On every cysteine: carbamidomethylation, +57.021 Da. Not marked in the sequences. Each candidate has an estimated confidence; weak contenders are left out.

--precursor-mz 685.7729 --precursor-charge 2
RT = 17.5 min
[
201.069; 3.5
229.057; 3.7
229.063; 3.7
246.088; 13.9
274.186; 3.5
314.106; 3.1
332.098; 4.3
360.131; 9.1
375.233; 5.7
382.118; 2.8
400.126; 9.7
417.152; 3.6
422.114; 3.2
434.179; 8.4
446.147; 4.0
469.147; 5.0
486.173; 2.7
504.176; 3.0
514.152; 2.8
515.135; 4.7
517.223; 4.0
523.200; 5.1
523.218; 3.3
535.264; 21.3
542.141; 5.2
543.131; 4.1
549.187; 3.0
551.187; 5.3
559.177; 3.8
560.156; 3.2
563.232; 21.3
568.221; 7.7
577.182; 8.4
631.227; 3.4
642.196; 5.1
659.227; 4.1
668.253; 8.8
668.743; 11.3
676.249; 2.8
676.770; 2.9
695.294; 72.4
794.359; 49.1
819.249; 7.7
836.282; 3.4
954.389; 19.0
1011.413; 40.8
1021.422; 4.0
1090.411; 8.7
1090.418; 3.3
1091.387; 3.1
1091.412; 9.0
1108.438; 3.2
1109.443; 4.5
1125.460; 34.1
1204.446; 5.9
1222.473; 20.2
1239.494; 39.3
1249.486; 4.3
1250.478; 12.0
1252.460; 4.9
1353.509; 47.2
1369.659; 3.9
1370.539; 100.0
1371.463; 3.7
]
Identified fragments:
- 274.186: y2+ +VR
- 375.233: y3+ +T
- 535.264: y4+ +C
- 695.294: y5+ +C
- 794.359: y6+ +V
- 954.389: y7+ +C
- 1011.413: y8+ +G
- 1125.460: y9+ +N
- 563.232: y9++
- 1239.494: y10+ +N
- 246.088: b2+ +MN
- 360.131: b3+ +N
- 417.152: b4+ +G
- 577.182: b5+ +C
- 676.249: b6+ +V
- 836.282: b7+ +C
- 1222.473: y10-NH3+
- 229.063: b2-NH3+
- 400.126: b4-NH3+
- 559.177: b5-H2O+
- 560.156: b5-NH3+
- 659.227: b6-NH3+
- 819.249: b7-NH3+
- 549.187: a5+
- 676.770: p-H2O++
- 1370.539: p+
- 332.098: internal-NGC
- 422.114: internal-CCT
Peptide candidates:
1. MNNGCVCCTVR, probability 99%
Mods: only the fixed ones; Elemental formula: C50H87N19O18S4; Calculated monoisotopic mass: 1369.5359 Da; Mass error: -3.4 ppm; Explained intensity: 70%; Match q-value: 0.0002; Neutral mass: 1369.531 Da

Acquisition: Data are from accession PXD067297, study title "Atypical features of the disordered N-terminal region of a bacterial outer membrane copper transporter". Sample organism: Caulobacter vibrioides NA1000. Experimental condition: strain: NA1000; medium: PYE. Protein cleavage by trypsin. Instrument = timsTOF Pro.